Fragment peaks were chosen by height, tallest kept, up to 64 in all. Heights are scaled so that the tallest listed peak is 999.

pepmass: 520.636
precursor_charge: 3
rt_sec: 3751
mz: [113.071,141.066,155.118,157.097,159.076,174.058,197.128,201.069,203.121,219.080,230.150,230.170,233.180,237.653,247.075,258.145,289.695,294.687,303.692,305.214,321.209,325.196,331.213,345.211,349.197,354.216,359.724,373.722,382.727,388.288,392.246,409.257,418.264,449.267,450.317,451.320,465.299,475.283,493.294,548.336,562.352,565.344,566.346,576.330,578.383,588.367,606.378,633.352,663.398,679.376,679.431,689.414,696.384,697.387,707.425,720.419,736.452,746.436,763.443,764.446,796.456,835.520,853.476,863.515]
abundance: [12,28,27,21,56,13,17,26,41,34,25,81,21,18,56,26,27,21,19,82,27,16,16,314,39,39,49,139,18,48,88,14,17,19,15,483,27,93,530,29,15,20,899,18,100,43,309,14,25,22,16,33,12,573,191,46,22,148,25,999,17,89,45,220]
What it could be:
- (tmtpro)-STITGVMDK(tmtpro) 99%
Mods: a TMTpro tag on the N-terminus and a TMTpro tag on K9
Molecular formula: C55[13C]14H120N12[15N]4O21S
Monoisotopic mass: 1558.8886 Da
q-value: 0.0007
Observed mass: 1558.886 Da
Termini: one end was not made by the enzyme
Residues the ladder does not order: none
Fragment assignments:
451.320	y1
566.346	y2
697.387	y3
349.197	y3++
796.456	y4
853.476	y5
392.246	b1
493.294	b2
606.378	b3
707.425	b4
764.446	b5
863.515	b6
548.336	y2-H2O
679.376	y3-H2O
475.283	b2-H2O
588.367	b3-H2O
689.414	b4-H2O
746.436	b5-H2O
465.299	a2
578.383	a3
679.431	a4
736.452	a5
835.520	a6
141.066	int TG-H2O
157.097	int GV
159.076	int TG
219.080	int MD-CO
247.075	int MD
258.145	int TGV
305.214	tag ion

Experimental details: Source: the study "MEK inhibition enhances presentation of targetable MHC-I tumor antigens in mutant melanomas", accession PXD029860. This sample is of Homo sapiens origin. Proteins were digested with trypsin. Fragment spectra were generated by HCD and measured on Orbitrap Exploris 480.